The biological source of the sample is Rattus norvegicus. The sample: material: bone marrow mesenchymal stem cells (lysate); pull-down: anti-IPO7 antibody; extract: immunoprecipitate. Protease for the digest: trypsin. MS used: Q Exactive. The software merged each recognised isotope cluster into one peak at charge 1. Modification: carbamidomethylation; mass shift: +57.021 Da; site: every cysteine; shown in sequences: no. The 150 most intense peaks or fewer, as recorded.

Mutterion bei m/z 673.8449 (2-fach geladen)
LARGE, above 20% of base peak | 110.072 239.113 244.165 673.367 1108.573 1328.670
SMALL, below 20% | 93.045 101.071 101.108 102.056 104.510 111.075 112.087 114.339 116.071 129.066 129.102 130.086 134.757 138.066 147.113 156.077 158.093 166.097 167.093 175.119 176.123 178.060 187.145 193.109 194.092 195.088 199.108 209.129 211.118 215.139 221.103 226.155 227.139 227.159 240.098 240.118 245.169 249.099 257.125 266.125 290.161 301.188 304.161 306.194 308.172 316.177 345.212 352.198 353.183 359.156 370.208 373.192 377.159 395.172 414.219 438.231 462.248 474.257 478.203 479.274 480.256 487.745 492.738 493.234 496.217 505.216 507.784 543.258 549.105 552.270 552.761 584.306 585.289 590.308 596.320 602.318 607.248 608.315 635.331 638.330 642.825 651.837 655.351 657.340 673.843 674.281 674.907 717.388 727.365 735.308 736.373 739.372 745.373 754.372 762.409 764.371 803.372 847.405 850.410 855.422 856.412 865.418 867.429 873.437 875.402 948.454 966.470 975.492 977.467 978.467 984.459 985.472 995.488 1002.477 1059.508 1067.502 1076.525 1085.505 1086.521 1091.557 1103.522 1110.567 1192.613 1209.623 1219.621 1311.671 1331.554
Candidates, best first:
1) HTLQQHQETPK | 99%
Chemical formula: C57H91N19O19; Precursor mass error: +1.0 ppm; Matched intensity: 57%; Cleavages seen: 10 of 10; Protein match: Nuclear FMR1 interacting protein 2 (Nufip2, D3ZC82); Species: Rattus norvegicus
Ions assigned:
* 101.071 = Imm-Q
* 101.108 = Imm-K
* 102.056 = Imm-E
* 110.072 = Imm-H
* 111.075 = Imm-H isotope
* 129.102 = y1-H2O
* 130.086 = y1-NH3
* 147.113 = y1
* 187.145 = internal TL-CO
* 199.108 = internal TP
* 211.118 = a2
* 215.139 = internal TL
* 221.103 = b2-H2O
* 226.155 = y2-H2O
* 227.139 = y2-NH3
* 227.159 = y2-H2O isotope
* 239.113 = b2
* 240.118 = b2 isotope
* 244.165 = y2
* 245.169 = y2 isotope
* 257.125 = internal QQ
* 266.125 = internal QH
* 345.212 = y3
* 352.198 = b3
* 359.156 = internal QET
* 370.208 = internal LQQ
* 373.192 = b6^2
* 462.248 = b4-H2O
* 474.257 = y4
* 480.256 = b4
* 492.738 = b8-H2O^2
* 496.217 = internal HQET
* 543.258 = b9-H2O^2
* 552.270 = b9^2
* 584.306 = y5-H2O
* 585.289 = y5-NH3
* 590.308 = b5-H2O
* 602.318 = y5
* 608.315 = b5
* 673.843 = precursor^2
* 727.365 = b6-H2O
* 739.372 = y6
* 745.373 = b6
* 850.410 = y7-NH3
* 855.422 = b7-H2O
* 856.412 = b7-NH3
* 867.429 = y7
* 873.437 = b7
* 978.467 = y8-NH3
* 984.459 = b8-H2O
* 995.488 = y8
* 1002.477 = b8
* 1085.505 = b9-H2O
* 1091.557 = y9-NH3
* 1103.522 = b9
* 1108.573 = y9
* 1209.623 = y10